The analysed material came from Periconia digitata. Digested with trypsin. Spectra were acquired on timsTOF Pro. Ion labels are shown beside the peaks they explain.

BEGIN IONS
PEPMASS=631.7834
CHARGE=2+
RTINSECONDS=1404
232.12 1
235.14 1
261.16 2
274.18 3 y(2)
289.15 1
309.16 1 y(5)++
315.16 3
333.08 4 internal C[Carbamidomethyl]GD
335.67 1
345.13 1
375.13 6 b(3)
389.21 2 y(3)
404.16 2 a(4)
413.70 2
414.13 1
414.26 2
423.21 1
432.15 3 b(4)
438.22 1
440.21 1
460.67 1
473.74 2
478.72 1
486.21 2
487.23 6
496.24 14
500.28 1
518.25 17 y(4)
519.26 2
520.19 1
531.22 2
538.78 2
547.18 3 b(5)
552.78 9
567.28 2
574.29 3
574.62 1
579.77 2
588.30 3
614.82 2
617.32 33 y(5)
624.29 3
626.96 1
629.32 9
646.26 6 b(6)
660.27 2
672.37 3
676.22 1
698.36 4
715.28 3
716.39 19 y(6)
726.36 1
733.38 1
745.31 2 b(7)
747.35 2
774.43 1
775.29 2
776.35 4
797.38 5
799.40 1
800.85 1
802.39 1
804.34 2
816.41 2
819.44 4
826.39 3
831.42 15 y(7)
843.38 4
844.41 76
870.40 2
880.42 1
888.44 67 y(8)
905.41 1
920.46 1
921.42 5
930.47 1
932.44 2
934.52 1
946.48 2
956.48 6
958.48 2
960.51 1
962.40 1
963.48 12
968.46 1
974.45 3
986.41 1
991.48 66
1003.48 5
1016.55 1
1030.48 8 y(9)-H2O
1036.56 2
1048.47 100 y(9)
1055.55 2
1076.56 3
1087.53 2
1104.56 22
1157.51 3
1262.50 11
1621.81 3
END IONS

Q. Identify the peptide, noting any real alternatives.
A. DVC[Carbamidomethyl]GDVVEDVR - 0.99

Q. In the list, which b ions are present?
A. b3, b4, b5, b6 and b7.